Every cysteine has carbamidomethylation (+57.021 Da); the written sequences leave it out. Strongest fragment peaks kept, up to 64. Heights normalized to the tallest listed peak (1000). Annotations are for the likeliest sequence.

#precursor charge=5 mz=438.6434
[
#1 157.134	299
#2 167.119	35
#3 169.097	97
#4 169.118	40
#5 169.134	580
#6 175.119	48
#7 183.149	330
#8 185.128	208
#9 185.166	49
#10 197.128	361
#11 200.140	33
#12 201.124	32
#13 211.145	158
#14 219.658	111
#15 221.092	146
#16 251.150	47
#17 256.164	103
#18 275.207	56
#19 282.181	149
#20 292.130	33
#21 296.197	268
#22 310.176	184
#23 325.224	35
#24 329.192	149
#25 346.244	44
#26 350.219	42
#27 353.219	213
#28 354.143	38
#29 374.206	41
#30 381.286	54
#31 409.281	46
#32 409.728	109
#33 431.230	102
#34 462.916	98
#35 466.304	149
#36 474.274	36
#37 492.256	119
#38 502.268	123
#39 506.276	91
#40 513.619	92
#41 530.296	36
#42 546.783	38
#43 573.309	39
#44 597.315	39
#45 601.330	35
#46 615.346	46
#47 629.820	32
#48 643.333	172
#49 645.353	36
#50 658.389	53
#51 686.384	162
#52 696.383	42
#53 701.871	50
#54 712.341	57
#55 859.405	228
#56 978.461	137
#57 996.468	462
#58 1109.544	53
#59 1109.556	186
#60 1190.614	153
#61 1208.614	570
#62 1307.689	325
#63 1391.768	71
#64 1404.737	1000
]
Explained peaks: a2 157.134, b2-H2O 167.119, int. AP 169.097, int. VP-CO 169.134, int. PI-CO 183.149, b2 185.128, int. VP 197.128, int. AK 200.140, int. PI 211.145, int. YG 221.092, int. LH 251.150, b3 256.164, y2 275.207, int. IAP 282.181, int. VPV 296.197, a4 325.224, y3 346.244, int. VLH 350.219, b4 353.219, int. HTD 354.143, int. PIY 374.206, int. PVVL 409.281, int. PIYG 431.230, b5 466.304, y4 506.276, int. PIYGV 530.296, y5 643.333, y17+++ 645.353, a7 658.389, b7 686.384, y7 859.405, y8-H2O 978.461, y8 996.468, y9 1109.556, y10-H2O 1190.614, y10 1208.614, y11 1307.689, y12 1404.737
Potential peptides:
1. AIAPIYGVPVVLHTDHCAKK - 0.99
PTMs: only the fixed ones
Precursor mass error: -0.9 ppm
Matched intensity: 80%
Bond coverage: 15 of 19
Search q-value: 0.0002
Observed mass: 2188.181 Da

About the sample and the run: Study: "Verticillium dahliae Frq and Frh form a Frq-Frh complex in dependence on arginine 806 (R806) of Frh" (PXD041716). The sample was obtained from Verticillium dahliae JR2. Recorded for this sample: strain: JR2; material: mycelium; medium: simulated xylem medium; time: 2 days; extract: GFP pull-down eluate. Enzyme used for proteolysis: trypsin. Data acquired on Q Exactive HF. Fragments with a clear isotope pattern were recalculated as singly charged ions.